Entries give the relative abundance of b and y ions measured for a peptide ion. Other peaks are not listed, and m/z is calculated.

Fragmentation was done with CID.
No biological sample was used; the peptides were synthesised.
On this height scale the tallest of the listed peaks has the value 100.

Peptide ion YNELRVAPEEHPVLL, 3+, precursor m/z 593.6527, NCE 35
- 245.19  4 y_2
- 278.11  5 b_2
- 338.67  1 b_5++
- 344.25  1 y_3
- 354.21  1 y_6++
- 388.21  3 b_6++
- 407.16  2 b_3
- 423.73  33 b_7++
- 441.31  3 y_4
- 467.26  24 y_8++
- 472.25  1 b_8++
- 502.77  3 y_9++
- 520.24  1 b_4
- 536.77  4 b_9++
- 552.31  1 y_10++
- 578.37  3 y_5
- 601.30  1 b_10++
- 630.36  3 y_11++
- 669.83  6 b_11++
- 676.34  4 b_5
- 686.90  10 y_12++
- 707.41  2 y_6
- 718.35  1 b_12++
- 751.42  34 y_13++
- 767.89  18 b_13++
- 775.41  3 b_6
- 808.44  10 y_14++
- 824.43  100 b_14++
- 836.45  1 y_7
- 846.45  13 b_7
- 933.50  40 y_8
- 943.50  1 b_8
- 1004.54  1 y_9
- 1072.54  1 b_9
- 1103.61  1 y_10
- 1201.58  1 b_10
- 1338.64  1 b_11

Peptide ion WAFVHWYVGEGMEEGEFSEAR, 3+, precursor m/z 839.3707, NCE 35
- 246.16  5 y_2
- 258.12  3 b_2
- 305.15  1 y_5++
- 321.16  1 b_5++
- 375.20  12 y_3
- 398.19  3 y_7++
- 405.19  10 b_3
- 414.20  3 b_6++
- 462.23  39 y_4
- 495.73  5 b_7++
- 504.26  11 b_4
- 527.23  6 y_9++
- 545.27  8 b_8++
- 573.78  5 b_9++
- 592.75  7 y_10++
- 609.30  49 y_5
- 621.26  10 y_11++
- 638.30  11 b_10++
- 641.32  12 b_5
- 666.81  15 b_11++
- 685.78  11 y_12++
- 714.29  34 y_13++
- 732.33  35 b_12++
- 738.34  39 y_6
- 763.83  13 y_14++
- 795.36  100 y_7
- 796.85  81 b_13++
- 827.40  39 b_6
- 845.36  2 y_15++
- 861.37  49 b_14++
- 889.89  16 b_15++
- 924.41  62 y_8
- 938.40  9 y_16++
- 954.41  47 b_16++
- 990.46  21 b_7
- 1027.94  51 b_17++
- 1053.45  48 y_9
- 1056.46  7 y_18++
- 1071.46  35 b_18++
- 1089.53  45 b_8
- 1129.99  12 y_19++
- 1135.98  15 b_19++
- 1146.55  6 b_9
- 1165.51  3 y_20++
- 1171.50  29 b_20++
- 1184.49  11 y_10
- 1241.51  18 y_11
- 1275.59  21 b_10
- 1332.62  10 b_11
- 1370.55  1 y_12
- 1427.57  7 y_13
- 1463.66  8 b_12
- 1592.70  3 b_13
- 1689.71  1 y_15

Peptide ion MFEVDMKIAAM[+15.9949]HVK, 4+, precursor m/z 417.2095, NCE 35
- 128.42  1 y_3+++
- 147.11  2 y_1
- 177.43  1 y_4+++
- 192.12  1 y_3++
- 201.11  5 y_5+++
- 246.18  2 y_2
- 262.48  2 y_7+++
- 265.64  1 y_4++
- 279.12  6 b_2
- 301.16  1 y_5++
- 305.18  2 y_8+++
- 336.68  2 y_6++
- 348.86  73 y_9+++
- 383.24  3 y_3
- 387.20  4 y_10+++
- 393.22  8 y_7++
- 408.16  28 b_3
- 420.23  1 y_11+++
- 441.20  1 b_7++
- 457.27  63 y_8++
- 463.24  8 y_12+++
- 474.22  1 b_12+++
- 497.74  3 b_8++
- 507.23  5 b_4
- 507.24  5 b_13+++
- 512.26  100 y_13+++
- 522.79  9 y_9++
- 530.28  6 y_4
- 533.26  8 b_9++
- 580.30  9 y_10++
- 601.31  2 y_5
- 622.25  10 b_5
- 629.84  26 y_11++
- 642.30  1 b_11++
- 672.35  2 y_6
- 694.36  4 y_12++
- 710.82  1 b_12++
- 753.29  1 b_6
- 760.36  1 b_13++
- 785.43  1 y_7
- 881.39  1 b_7

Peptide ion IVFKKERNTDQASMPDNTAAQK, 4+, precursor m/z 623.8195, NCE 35
- 209.13  1 y_4++
- 213.16  2 b_2
- 249.16  1 b_6+++
- 259.65  1 y_5++
- 275.17  1 y_2
- 301.19  1 b_7+++
- 308.71  1 b_5++
- 316.67  1 y_6++
- 339.21  1 b_8+++
- 346.21  1 y_3
- 360.23  1 b_3
- 372.89  1 b_9+++
- 373.23  1 b_6++
- 374.19  1 y_7++
- 411.23  1 b_10+++
- 417.25  3 y_4
- 422.71  76 y_8++
- 451.28  1 b_7++
- 477.60  2 b_12+++
- 488.23  3 y_9++
- 488.32  3 b_4
- 518.29  2 y_5
- 531.75  1 y_10++
- 558.83  1 b_9++
- 567.27  1 y_11++
- 582.64  2 b_15+++
- 583.27  1 y_16+++
- 616.34  1 b_10++
- 616.42  1 b_5
- 626.29  1 y_17+++
- 632.34  3 y_6
- 658.99  4 b_17+++
- 680.37  1 b_11++
- 688.81  1 y_13++
- 692.68  3 b_18+++
- 711.68  1 y_19+++
- 715.89  1 b_12++
- 716.36  7 b_19+++
- 739.33  1 y_14++
- 747.36  3 y_7
- 759.41  25 b_13++
- 760.71  8 y_20+++
- 782.72  3 b_21+++
- 793.73  1 y_21+++
- 824.93  100 b_14++
- 844.42  37 y_8
- 873.45  1 b_15++
- 874.41  1 y_16++
- 901.56  1 b_7
- 930.97  1 b_16++
- 975.46  1 y_9
- 987.99  1 b_17++
- 1038.51  1 b_18++
- 1062.49  1 y_10
- 1109.55  1 b_20++
- 1133.53  1 y_11
- 1140.56  1 y_20++
- 1231.68  1 b_10

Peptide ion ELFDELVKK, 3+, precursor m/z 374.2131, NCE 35
- 138.11  1 y_2++
- 147.11  1 y_1
- 187.64  1 y_3++
- 243.13  1 b_2
- 244.18  5 y_4++
- 275.21  1 y_2
- 308.71  14 y_5++
- 366.22  58 y_6++
- 374.28  1 y_3
- 390.20  1 b_3
- 439.75  100 y_7++
- 487.36  4 y_4
- 496.29  1 y_8++
- 505.23  1 b_4
- 616.40  1 y_5
- 634.27  1 b_5
- 731.43  1 y_6
- 747.36  1 b_6

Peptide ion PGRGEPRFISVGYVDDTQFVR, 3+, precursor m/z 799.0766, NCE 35
- 249.13  1 b_5++
- 274.19  1 y_2
- 275.16  1 y_4++
- 311.18  2 b_3
- 368.20  3 b_4
- 375.70  3 b_7++
- 383.20  2 y_6++
- 421.26  1 y_3
- 440.71  5 y_7++
- 449.24  1 b_8++
- 490.25  1 y_8++
- 497.25  33 b_5
- 549.30  4 b_10++
- 549.31  4 y_4
- 594.30  1 b_6
- 600.29  1 y_10++
- 627.34  7 b_12++
- 649.82  1 y_11++
- 650.36  42 y_5
- 708.87  6 b_13++
- 750.40  3 b_7
- 758.41  8 b_14++
- 765.39  25 y_6
- 815.92  38 b_15++
- 873.43  63 b_16++
- 880.42  11 y_7
- 897.47  1 b_8
- 901.47  20 y_15++
- 923.96  2 b_17++
- 949.99  100 y_16++
- 979.48  9 y_8
- 987.99  10 b_18++
- 1010.55  1 b_9
- 1014.51  1 y_17++
- 1043.02  9 y_18++
- 1061.52  9 b_19++
- 1111.06  9 b_20++
- 1142.55  3 y_9
- 1149.58  1 y_20++
- 1196.65  1 b_11
- 1199.57  8 y_10
- 1253.67  1 b_12
- 1298.64  1 y_11
- 1385.67  2 y_12
- 1498.75  1 y_13
- 1515.81  1 b_14
- 1630.83  1 b_15
- 1645.82  2 y_14